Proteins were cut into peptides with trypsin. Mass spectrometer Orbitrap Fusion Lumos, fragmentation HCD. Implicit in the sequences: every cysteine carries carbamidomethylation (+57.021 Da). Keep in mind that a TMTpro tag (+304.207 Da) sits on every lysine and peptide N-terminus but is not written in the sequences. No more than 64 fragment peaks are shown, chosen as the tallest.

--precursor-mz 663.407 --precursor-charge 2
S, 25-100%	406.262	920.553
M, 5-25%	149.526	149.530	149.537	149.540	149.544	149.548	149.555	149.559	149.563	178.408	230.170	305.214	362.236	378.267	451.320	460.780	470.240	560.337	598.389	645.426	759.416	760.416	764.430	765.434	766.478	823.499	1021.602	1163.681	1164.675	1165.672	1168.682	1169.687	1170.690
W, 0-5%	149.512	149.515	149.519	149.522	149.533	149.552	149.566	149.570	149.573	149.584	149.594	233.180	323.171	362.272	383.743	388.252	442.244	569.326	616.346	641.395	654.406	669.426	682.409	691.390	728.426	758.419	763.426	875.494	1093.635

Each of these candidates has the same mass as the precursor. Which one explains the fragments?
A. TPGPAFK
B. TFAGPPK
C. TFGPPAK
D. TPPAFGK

A
Looking at matched b and y ions, we get 12 for A, 6 for B, 5 for C and 6 for D.

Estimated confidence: secure, 99%
Labelled peaks: 305.214: tag ion, 323.171: PGPA internal, 378.267: a1+, 383.743: y4++, 406.262: b1+, 451.320: y1+, 460.780: y6++, 470.240: PGPAF internal, 560.337: b3+, 598.389: y2+, 654.406: precursor-H2O++, 669.426: y3+, 728.426: b5+, 766.478: y4+, 823.499: y5+, 875.494: b6+, 920.553: y6+